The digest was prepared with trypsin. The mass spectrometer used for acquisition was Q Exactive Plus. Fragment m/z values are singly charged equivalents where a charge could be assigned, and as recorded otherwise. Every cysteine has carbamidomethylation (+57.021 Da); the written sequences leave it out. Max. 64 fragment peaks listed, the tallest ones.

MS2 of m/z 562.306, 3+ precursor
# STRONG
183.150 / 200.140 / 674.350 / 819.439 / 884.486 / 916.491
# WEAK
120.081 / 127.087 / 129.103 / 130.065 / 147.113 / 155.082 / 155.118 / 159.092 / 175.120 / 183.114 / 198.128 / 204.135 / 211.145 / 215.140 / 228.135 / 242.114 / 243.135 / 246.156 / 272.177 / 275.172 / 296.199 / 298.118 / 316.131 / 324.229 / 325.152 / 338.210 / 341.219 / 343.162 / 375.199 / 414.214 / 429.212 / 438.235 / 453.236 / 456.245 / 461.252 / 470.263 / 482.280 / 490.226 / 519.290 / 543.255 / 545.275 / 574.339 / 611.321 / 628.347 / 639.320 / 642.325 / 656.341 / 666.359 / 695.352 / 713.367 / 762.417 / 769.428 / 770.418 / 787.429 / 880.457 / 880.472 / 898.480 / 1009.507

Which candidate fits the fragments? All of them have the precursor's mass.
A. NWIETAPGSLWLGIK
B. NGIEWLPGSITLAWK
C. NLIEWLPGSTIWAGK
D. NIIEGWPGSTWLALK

Answer: C

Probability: 0.99
Assignments: {"internal PG-28": 127.087, "y1-18": 129.103, "y1": 147.113, "internal PG": 155.082, "W immonium": 159.092, "internal LP-28": 183.150, "a2": 200.140, "y2": 204.135, "internal LP": 211.145, "internal TI": 215.140, "b2": 228.135, "internal PGS": 242.114, "internal IE": 243.135, "y3": 275.172, "internal EW-18": 298.118, "internal EW": 316.131, "b3": 341.219, "internal PGST": 343.162, "internal IEW": 429.212, "b4-17": 453.236, "internal PGSTI": 456.245, "y4": 461.252, "b4": 470.263, "y5": 574.339, "a5": 628.347, "b5-17": 639.320, "internal PGSTIW": 642.325, "b5": 656.341, "y7": 762.417, "b6": 769.428, "y8": 819.439, "y9-18": 898.480, "y9": 916.491}